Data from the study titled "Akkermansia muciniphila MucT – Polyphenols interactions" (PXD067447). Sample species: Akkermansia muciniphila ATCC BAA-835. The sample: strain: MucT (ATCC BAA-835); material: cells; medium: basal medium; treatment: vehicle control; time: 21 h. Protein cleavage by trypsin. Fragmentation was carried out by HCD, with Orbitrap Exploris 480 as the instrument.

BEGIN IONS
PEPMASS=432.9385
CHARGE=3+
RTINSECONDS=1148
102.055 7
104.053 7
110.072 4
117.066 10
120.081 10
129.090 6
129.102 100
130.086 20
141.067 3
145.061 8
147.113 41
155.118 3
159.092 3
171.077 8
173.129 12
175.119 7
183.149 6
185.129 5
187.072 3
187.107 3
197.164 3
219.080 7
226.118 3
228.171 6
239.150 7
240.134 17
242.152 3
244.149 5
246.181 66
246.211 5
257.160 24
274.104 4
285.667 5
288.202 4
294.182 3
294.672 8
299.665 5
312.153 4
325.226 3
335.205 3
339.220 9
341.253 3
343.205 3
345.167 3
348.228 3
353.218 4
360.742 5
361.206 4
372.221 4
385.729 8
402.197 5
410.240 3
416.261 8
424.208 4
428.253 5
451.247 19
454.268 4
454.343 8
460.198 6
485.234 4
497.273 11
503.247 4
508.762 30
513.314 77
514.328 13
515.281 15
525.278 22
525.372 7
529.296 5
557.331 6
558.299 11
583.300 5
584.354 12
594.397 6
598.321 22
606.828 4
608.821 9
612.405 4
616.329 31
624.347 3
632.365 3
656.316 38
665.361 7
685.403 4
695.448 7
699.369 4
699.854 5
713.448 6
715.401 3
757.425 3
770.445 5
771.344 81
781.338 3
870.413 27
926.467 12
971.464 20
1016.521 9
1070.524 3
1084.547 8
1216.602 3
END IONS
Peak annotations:
y1	175.119
y4++	257.160
y2	288.202
b3	341.253
y6++	343.205
b7-H2O++	348.228
y3	416.261
b4	454.343
y4	513.314
b5	525.372
y5	584.354
b6-H2O	594.397
b6	612.405
y6	685.403
b7-H2O	695.448
b7	713.448
First choice: KIVIASTAPQIR (high)
Mods: none
Elemental formula: C58H105N17O16
Monoisotopic mass: 1295.7925 Da
Explained intensity: 16%
Cleavages seen: 9 of 11
Protein: Glutamine amidotransferase class-II (Amuc_0458, B2UNI4)
Position in protein: 487-498
Species: Akkermansia muciniphila
Precursor neutral mass: 1295.794 Da
Likely co-fragmented peptide: SGEKITVDMGRPVDVK, 4+, precursor 433.48. Ions: b2 145.061, y1 147.113, y2 246.181, b3 274.104, y3 361.206, b4 402.197, b5 515.281, y5 557.331, b6 616.329, b7 715.401, y7 770.445, y9 1016.521